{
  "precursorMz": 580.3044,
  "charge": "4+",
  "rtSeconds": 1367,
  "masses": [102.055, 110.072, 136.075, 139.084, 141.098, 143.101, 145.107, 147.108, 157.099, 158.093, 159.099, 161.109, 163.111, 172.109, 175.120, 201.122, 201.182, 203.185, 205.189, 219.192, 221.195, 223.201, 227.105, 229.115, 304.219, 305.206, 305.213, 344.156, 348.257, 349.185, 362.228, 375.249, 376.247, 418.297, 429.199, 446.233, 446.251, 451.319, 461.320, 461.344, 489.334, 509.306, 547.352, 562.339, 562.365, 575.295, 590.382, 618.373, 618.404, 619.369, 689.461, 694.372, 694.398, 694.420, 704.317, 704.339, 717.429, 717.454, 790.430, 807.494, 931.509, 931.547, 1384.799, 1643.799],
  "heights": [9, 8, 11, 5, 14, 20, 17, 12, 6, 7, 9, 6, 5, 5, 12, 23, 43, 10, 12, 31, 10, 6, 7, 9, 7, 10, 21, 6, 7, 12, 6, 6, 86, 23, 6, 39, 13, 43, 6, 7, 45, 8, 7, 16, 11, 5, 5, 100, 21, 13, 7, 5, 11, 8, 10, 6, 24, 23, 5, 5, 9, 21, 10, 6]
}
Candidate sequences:
* [iTRAQ8plex]-LEQDIVRPEMVEEPSSR: good, 85%
Mods: an iTRAQ 8-plex tag on the N-terminus; Formula: C91[13C]7H164N27[15N]O34S; Calculated monoisotopic mass: 2317.1891 Da; Precursor mass error: -0.2 ppm; Share of listed intensity explained: 18%; Backbone bonds with an ion: 8 of 16; Stretches of unproven order: E2-Q3, I5-E9, M10-V11
Labelled peaks: 446.233: y4, 418.297: b1, 305.213: intact tag, 619.369: b8-H2O++, 349.185: y3, 175.120: y1, 1384.799: b9, 704.317: y6, 102.055: Imm-E, 158.093: y1-NH3, 344.156: y6-NH3++, 1643.799: y14, 790.430: b4

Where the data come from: The material is from Arachis hypogaea. Sample details: run type: fraction series; material: shell; extract: high-pH reversed-phase peptide fraction; itraq channels: mixed treatment conditions. Protein digestion was performed with trypsin. Tandem mass spectra were obtained on TripleTOF 5600.